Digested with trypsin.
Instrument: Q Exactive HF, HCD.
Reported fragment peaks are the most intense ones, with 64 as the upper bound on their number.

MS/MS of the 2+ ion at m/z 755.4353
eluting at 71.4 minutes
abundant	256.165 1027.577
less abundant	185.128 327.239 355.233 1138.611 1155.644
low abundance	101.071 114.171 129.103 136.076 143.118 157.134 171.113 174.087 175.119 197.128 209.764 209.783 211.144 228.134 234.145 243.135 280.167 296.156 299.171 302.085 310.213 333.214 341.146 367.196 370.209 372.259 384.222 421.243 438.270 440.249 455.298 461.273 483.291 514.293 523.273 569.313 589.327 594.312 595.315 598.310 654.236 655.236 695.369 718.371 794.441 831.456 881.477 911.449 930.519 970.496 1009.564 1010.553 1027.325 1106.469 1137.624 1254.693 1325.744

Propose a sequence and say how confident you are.
ALAVQPVLEQQVSK, probability 0.99

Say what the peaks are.
234.145 y2, 333.214 y3, 461.273 y4, 589.327 y5, 718.371 y6, 831.456 y7, 930.519 y8, 1027.577 y9, 514.293 y9(2+), 1155.644 y10, 1254.693 y11, 1325.744 y12, 185.128 b2, 256.165 b3, 355.233 b4, 483.291 b5, 129.103 y1-H2O, 1009.564 y9-H2O, 1010.553 y9-NH3, 1137.624 y10-H2O, 1138.611 y10-NH3, 569.313 y10-H2O(2+), 157.134 a2, 327.239 a4, 455.298 a5, 143.118 int(AV-CO), 171.113 int(AV), 197.128 int(PV), 228.134 int(VQ), 243.135 int(LE), 299.171 int(AVQ), 310.213 int(PVL), 438.270 int(QPVL), 695.369 int(PVLEQQ), 101.071 Imm-Q

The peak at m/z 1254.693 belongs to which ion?
Assignment for m/z 1254.693: y11, i.e. the last 11 residues (VQPVLEQQVSK), charge 1+.

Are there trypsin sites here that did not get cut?
Count: 0.

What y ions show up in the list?
y2, y3, y4, y5, y6, y7, y8, y9, y10, y11 and y12.

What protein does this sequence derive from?
ABC transporter permease (BSQ49_01310, A0A3Q8CS35, Liquorilactobacillus hordei), residues 148 to 161.